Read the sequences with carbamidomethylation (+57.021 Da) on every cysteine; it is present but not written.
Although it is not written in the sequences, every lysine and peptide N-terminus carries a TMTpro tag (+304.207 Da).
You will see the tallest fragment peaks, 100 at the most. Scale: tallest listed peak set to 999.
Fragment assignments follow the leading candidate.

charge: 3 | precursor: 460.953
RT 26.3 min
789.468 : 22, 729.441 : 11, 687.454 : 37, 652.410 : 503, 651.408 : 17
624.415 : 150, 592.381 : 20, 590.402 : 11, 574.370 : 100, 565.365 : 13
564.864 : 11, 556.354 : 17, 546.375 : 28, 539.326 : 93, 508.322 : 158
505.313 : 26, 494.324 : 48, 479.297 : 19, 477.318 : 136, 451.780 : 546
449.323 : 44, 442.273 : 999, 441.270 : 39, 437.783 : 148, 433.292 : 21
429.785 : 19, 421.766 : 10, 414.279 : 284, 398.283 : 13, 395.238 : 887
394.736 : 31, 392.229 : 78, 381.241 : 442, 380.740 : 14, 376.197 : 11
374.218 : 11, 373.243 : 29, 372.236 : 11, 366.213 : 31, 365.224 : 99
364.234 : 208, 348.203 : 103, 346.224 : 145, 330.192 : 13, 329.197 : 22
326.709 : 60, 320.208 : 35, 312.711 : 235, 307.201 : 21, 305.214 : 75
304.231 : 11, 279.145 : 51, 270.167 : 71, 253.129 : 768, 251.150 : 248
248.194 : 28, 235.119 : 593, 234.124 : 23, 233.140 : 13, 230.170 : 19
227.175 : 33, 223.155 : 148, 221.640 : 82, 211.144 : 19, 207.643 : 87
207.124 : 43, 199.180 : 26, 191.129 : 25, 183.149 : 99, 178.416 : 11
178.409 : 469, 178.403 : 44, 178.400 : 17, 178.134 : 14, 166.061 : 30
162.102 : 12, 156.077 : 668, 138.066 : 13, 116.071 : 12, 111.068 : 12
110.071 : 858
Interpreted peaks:
ion	m/z
b1	442.27
b4(2+)	395.24
imm(H)	110.07
y2	253.13
y1	156.08
y2-H2O	235.12
b5(2+)	451.78
b3	652.41
a1	414.28
internal-LH	251.15
internal-LHL	364.23
b6(2+)	508.32
a3	624.42
internal-LH-CO	223.16
internal-LHLL	477.32
y3-H2O	348.20
internal-PLHLL	574.37
internal-PL-CO	183.15
y6(2+)	365.22
b2	539.33
b1(2+)	221.64
tag ion	305.21
b2(2+)	270.17
b3(2+)	326.71
internal-PLHLLI	687.45
internal-LL	227.18
y3	366.21
internal-LL-CO	199.18
b4	789.47
y5	592.38
internal-PL	211.14
y4	479.30
b7(2+) iso1	565.37
y1-H2O	138.07
y6	729.44
b7(2+)	564.86
y7(2+)	421.77
Interpretation: HPLHLLIPH, probability 0.99
Chemical formula: C60[13C]7H106N16[15N]2O13; Monoisotopic mass: 1379.8362 Da; Matched intensity: 77%; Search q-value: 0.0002; Protein match: RNA ligase 1 (RLIG1, Q8N999); Residues: 213-221; Organism: Homo sapiens; Peptide ends: one end was not made by the enzyme

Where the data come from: Origin (species): Homo sapiens. Experimental condition: strain: HCT116; material: cell lysate; extract: soluble fraction after 48-58 °C heat gradient; multiplexed treatments: water control, O-acetyl-ADP-ribose, ADP-ribose, nicotinamide, NAD, AMP (1 mM each). The proteins were cleaved with trypsin. Precursors were fragmented using HCD; instrument: Orbitrap Fusion Lumos.